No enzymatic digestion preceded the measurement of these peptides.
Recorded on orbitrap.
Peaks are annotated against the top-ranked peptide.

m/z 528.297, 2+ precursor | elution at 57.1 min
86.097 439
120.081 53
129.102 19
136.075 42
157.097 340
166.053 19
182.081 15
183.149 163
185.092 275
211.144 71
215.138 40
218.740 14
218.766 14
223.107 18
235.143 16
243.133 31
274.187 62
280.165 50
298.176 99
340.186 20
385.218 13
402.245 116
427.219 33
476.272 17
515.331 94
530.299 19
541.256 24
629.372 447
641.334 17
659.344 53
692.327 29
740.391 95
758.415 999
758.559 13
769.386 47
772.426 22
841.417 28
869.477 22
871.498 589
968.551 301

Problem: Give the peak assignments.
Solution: 274.187 y2 +RV, 402.245 y3 +Q, 515.331 y4 +I, 629.372 y5 +N, 758.415 y6 +E, 871.498 y7 +I, 968.551 y8 +P, 185.092 b2 +SP, 298.176 b3 +I, 427.219 b4 +E, 541.256 b5 +N, 385.218 y3-NH3, 280.165 b3-H2O, 157.097 a2, 183.149 internal-PI-CO, 211.144 internal-PI, 215.138 internal-IE-CO, 243.133 internal-IE, 340.186 internal-PIE, 86.097 immonium L/I

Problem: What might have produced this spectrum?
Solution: SPIENIQRV
Estimated probability: 99%

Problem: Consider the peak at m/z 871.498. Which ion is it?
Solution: Identity of m/z 871.498: y7 - the last 7 residues (IENIQRV), charge 1+.

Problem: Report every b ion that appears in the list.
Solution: b2, b3, b4 and b5.